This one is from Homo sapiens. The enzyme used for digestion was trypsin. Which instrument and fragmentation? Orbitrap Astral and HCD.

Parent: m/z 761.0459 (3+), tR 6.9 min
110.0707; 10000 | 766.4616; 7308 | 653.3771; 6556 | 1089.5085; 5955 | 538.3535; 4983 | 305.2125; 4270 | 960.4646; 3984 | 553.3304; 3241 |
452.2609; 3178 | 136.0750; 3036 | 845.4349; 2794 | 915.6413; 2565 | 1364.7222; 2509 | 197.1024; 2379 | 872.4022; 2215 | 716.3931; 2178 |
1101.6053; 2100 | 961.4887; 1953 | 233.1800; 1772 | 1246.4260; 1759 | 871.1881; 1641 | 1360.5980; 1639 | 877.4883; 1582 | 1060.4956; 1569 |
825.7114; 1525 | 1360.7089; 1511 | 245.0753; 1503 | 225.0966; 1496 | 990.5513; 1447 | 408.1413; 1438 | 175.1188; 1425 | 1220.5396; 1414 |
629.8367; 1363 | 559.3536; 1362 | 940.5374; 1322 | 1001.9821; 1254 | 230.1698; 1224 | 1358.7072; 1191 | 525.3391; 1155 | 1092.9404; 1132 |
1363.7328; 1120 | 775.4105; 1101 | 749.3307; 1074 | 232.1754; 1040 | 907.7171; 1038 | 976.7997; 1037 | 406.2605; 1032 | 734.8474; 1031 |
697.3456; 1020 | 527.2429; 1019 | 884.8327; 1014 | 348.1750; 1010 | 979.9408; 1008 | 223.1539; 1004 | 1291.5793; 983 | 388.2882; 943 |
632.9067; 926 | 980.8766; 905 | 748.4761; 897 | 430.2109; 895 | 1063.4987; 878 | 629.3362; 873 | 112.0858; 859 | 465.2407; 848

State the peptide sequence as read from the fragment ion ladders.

Precursor (3+) at m/z 761.0459: neutral mass 2280.116 Da.

y ions in order from the C-terminus, measured from water plus a proton (19.018):
y2 538.3535: +519.3357 = possibly K(+304.21) + S
y3 653.3771: +115.0236 = D
y4 766.4616: +113.0845 = L/I
y6 990.5513: +224.0897 = possibly H + S
From: last y ion; to: whole peptide (MH+); difference: 1290.57 = a gap of unknown composition

b ions read from the N-terminal end; the starting point is a proton (1.007):
b1 406.2605: +405.2532 = T with the terminal +304.21
b2 553.3304: +147.0699 = F
b3 716.3931: +163.0627 = Y
b4 845.4349: +129.0418 = E
b5 960.4646: +115.0297 = D
b6 1089.5085: +129.0439 = E
b7 1220.5396: +131.0311 = M
b8 1291.5793: +71.0397 = A

These steps get as far as [+304.2071]-TFYEDEMA(224.0897 Da)LD(519.3357 Da), leaving the gaps open. L stands for leucine or isoleucine, which have the same mass.

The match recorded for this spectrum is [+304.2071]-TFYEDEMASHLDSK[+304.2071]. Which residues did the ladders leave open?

- SH: calculated 224.091, observed 224.0897
- SK[+304.2071]: calculated 519.334, observed 519.3357
The peptide's calculated mass is 2280.123 Da.

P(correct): 0.99
Explained peaks: 110.0707: immonium H | 136.0750: immonium Y | 197.1024: internal SH-CO | 225.0966: internal SH | 245.0753: internal ED | 305.2125: tag ion | 406.2605: b1+ | 408.1413: internal YED | 452.2609: y5++ | 525.3391: a2+ | 538.3535: y2+ | 553.3304: b2+ | 653.3771: y3+ | 716.3931: b3+ | 749.3307: b10-H2O++ | 766.4616: y4+ | 845.4349: b4+ | 872.4022: b12++ | 960.4646: b5+ | 990.5513: y6+ | 1089.5085: b6+ | 1220.5396: b7+ | 1291.5793: b8+ | 1360.5980: b9-H2O+